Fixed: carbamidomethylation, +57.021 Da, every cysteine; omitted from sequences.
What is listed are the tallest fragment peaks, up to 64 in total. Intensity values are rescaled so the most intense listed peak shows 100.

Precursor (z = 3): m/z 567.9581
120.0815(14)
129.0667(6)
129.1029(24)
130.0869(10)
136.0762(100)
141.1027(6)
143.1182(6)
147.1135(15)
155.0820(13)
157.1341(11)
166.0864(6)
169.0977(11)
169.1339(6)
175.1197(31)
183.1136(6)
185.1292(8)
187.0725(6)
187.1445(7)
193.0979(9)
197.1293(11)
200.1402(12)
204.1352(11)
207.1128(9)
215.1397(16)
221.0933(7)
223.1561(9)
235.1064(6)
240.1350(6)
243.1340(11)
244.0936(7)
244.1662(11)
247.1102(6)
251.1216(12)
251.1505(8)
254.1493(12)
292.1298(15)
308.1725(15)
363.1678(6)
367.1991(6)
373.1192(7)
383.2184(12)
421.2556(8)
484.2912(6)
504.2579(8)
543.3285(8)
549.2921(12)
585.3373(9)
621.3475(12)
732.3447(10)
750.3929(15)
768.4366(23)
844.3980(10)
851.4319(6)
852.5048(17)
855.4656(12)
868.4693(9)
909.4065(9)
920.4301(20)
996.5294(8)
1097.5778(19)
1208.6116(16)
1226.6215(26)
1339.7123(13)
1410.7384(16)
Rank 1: AGYALETQTRPFYGK - 99%
Modified residues: none | Chemical formula: C78H116N20O23 | Theoretical neutral mass: 1700.8522 Da | Precursor mass error: +0.1 ppm | Bonds covered: 10 of 14 | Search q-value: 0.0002 | Source protein: Aminopeptidase N (pepN1, A0ABY3YV62) | Residues: 289-303 | Precursor neutral mass: 1700.852 Da | Order taken from the database: A1-G2, T9-F12
Identified fragments:
120.0815: imm F
129.0667: b2+
129.1029: y1-H2O+
130.0869: y1-NH3+
136.0762: imm Y
147.1135: y1+
157.1341: internal-AL-CO
185.1292: internal-AL
193.0979: internal-GY-CO
204.1352: y2+
207.1128: internal-YA-CO
215.1397: internal-LE-CO
221.0933: internal-GY
235.1064: internal-YA
243.1340: internal-LE
292.1298: b3+
363.1678: b4+
367.1991: y3+
549.2921: y9++
750.3929: y6-NH3+
851.4319: p++
868.4693: y7+
996.5294: y8+
1097.5778: y9+
1208.6116: y10-H2O+
1226.6215: y10+
1339.7123: y11+
1410.7384: y12+

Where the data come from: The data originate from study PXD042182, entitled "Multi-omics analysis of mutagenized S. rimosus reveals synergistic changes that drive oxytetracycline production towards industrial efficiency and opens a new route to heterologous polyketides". Species: Streptomyces rimosus subsp. rimosus. Digested with trypsin. The measurements were made on Q Exactive HF. Charge deconvolution was applied to those fragments whose charge was readable.